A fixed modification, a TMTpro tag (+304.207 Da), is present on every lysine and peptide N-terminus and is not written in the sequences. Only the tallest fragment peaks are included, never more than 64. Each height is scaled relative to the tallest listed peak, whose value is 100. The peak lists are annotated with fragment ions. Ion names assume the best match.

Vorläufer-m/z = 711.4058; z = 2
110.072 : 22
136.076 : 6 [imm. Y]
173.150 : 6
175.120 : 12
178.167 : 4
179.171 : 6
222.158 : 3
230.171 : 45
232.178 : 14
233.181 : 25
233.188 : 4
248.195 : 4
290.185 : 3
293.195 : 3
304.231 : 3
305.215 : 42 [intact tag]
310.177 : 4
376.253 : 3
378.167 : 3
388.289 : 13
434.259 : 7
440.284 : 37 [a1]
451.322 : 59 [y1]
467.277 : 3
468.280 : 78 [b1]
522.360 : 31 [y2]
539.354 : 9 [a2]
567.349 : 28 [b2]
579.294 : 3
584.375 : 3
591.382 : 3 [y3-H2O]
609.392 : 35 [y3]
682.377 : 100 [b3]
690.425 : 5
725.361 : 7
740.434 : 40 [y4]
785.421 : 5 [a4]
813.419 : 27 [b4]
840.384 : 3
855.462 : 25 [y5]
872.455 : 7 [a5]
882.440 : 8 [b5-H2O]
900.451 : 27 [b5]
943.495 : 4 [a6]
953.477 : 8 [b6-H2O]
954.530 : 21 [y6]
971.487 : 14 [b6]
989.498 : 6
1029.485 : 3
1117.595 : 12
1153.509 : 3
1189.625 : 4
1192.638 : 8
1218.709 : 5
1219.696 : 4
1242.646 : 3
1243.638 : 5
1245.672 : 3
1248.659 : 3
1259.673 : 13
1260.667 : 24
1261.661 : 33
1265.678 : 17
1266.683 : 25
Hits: {"YVDMSAK": "99%"}
Mods: only the fixed ones | Formula: C51[13C]14H106N10[15N]4O18S | Calculated monoisotopic mass: 1420.7881 Da | Intensity explained: 62% | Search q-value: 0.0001 | Protein: ATP synthase peripheral stalk subunit OSCP, mitochondrial (Atp5po, Q9DB20) | Location: 193-199 | Residues whose order the peaks leave open: none

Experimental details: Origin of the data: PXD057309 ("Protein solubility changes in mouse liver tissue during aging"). The sample material stems from Mus musculus. The study examines how protein solubility changes in mouse liver with age, profiling soluble and insoluble (insolubilome) protein fractions. Liver tissue fractions from mice of different ages were TMT 18-plex labelled, pooled and fractionated, so each run holds all conditions. Sample details: run type: fraction series; material: liver; fraction: 48. The sample was digested using trypsin. The peptide ions were fragmented by HCD; the mass spectrometer was Orbitrap Exploris 480.